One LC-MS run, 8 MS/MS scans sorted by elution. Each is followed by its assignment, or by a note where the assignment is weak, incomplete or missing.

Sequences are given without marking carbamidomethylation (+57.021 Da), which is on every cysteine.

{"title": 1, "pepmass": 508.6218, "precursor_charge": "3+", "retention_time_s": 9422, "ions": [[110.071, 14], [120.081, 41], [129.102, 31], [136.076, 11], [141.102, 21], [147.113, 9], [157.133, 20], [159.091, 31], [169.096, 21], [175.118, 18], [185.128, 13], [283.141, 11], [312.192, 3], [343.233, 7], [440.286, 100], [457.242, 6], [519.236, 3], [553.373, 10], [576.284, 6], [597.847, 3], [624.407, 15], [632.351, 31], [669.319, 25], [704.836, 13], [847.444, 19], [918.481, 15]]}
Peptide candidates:
1) NTQLAEELALPPVK via the M+1 peak - fairly confident
Ions assigned: y1 at 147.113, y3 at 343.233, y4 at 440.286, y5 at 553.373, y6 at 624.407, b4 at 457.242, y1-18 at 129.102

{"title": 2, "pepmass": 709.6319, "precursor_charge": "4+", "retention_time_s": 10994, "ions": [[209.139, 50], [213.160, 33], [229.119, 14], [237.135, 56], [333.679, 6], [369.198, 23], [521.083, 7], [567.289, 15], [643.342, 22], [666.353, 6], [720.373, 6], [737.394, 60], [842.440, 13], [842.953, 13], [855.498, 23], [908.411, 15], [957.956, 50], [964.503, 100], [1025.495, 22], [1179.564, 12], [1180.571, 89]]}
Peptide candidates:
1) QNPQVVAVAPFTQMQGLLTHDGKVQK via the M+1 peak - tentative
Ions assigned: y15^2+ at 842.440, y17^2+ at 964.503, y17^3+ at 643.342, b5 at 567.289, b6 at 666.353, b7 at 737.394, b7-17 at 720.373

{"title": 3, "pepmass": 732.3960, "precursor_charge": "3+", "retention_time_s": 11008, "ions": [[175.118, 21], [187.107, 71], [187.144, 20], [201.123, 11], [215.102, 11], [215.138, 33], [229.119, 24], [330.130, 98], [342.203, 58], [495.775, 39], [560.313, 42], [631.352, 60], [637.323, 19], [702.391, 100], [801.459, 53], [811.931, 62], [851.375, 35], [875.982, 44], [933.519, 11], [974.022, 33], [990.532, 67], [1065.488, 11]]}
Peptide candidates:
1) DVDIKYVLQEGPAKDLSFR via the M+2 peak - fairly confident
Ions assigned: y1 at 175.118, y5 at 637.323, y8 at 933.519, y9 at 990.532, y9^2+ at 495.775, y14^2+ at 811.931, y15^2+ at 875.982, b2 at 215.102, b3 at 330.130, a2 at 187.107, internal LS at 201.123, internal DI at 229.119

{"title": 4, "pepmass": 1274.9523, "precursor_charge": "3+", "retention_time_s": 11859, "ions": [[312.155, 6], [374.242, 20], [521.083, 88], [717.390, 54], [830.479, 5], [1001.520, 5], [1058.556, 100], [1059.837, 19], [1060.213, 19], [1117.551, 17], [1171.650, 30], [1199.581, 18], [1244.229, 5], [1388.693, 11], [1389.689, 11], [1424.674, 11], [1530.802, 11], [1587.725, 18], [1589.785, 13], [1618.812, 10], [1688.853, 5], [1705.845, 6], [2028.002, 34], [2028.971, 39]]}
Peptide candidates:
1) QLQTYAEEQGLYYPVDFASSGSSQIGGNIGTNAGGIK via the M+2 peak - fairly confident
Ions assigned: y4 at 374.242, y8 at 717.390, y9 at 830.479, y11 at 1001.520, y12 at 1058.556, y13 at 1171.650, y17 at 1530.802, y24^2+ at 1117.551, b12 at 1424.674, b13 at 1587.725, internal PVD at 312.155

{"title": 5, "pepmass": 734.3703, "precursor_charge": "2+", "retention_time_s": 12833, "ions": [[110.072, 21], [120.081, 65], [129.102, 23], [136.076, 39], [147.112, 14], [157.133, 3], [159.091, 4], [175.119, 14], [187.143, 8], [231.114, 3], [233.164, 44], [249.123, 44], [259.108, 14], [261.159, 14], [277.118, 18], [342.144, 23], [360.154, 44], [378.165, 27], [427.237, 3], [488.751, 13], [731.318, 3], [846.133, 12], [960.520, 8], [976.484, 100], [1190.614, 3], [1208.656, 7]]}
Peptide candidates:
1) EFTLPDNFWAVK via the M+1 peak - leaning
Ions assigned: y1 at 147.112, y8 at 976.484, y8^2+ at 488.751, y10 at 1190.614, b2 at 277.118, b3 at 378.165, y1-18 at 129.102, b2-18 at 259.108, b3-18 at 360.154, a2 at 249.123, internal PDNFWA at 731.318, imm. F at 120.081, imm. W at 159.091

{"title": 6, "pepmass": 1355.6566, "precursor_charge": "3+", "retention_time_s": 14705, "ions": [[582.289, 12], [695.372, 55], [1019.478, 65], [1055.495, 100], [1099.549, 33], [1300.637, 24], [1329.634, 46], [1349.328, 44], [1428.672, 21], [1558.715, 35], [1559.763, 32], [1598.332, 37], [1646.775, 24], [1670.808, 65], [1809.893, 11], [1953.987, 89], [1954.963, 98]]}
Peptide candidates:
1) HGHLVVDEIYHGLTYGMDAPSVLEVDDSAFVLNSFSK via the M+3 peak - tentative
Ions assigned: y5 at 582.289, y6 at 695.372, y12 at 1329.634, y15 at 1670.808, y18 at 1953.987, b11 at 1300.637, b18^2+ at 1019.478

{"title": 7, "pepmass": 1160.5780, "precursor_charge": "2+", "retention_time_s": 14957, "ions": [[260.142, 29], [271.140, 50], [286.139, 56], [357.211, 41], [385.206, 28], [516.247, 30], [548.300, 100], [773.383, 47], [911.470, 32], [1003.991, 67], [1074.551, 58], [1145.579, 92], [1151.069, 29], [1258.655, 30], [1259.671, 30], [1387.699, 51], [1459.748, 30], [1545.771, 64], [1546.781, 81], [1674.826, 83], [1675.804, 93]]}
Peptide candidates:
1) LGDVMKESAEIAYSYISSNLK via the M+2 peak - confident
Ions assigned: y5 at 548.300, y8 at 911.470, y9 at 1074.551, y10 at 1145.579, y11 at 1258.655, y12 at 1387.699, y14 at 1545.771, y15 at 1674.826, b3 at 286.139, b4 at 385.206, b5 at 516.247, b7 at 773.383, y3-17 at 357.211, precursor-17^2+ at 1151.069, internal MK at 260.142, y14 isotope at 1546.781

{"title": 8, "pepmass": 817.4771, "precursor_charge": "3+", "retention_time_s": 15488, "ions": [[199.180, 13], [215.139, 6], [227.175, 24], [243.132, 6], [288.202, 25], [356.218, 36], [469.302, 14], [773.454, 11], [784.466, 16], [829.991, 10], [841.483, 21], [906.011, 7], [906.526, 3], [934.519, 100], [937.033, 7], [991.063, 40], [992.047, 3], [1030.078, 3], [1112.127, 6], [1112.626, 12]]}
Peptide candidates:
1) LLELLGENGSGIAPALSLLIGSRR via the M+1 peak - fairly confident
Ions assigned: y16^2+ at 784.466, y17^2+ at 841.483, y18^2+ at 906.011, y19^2+ at 934.519, y20^2+ at 991.063, y22^2+ at 1112.127, b2 at 227.175, b3 at 356.218, b4 at 469.302, a2 at 199.180, internal LE-28 at 215.139, internal LE at 243.132, y22^2+ isotope at 1112.626

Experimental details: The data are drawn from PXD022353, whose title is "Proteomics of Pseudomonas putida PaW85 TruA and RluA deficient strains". The biological material was derived from Pseudomonas putida KT2440. Conditions of this sample: strain: PaW85 (KT2440 isogenic); material: whole cells; genotype: wild type; medium: M9 glucose + casamino acids; time: mid-log phase. Enzyme: trypsin. Instrument of acquisition: LTQ Orbitrap XL.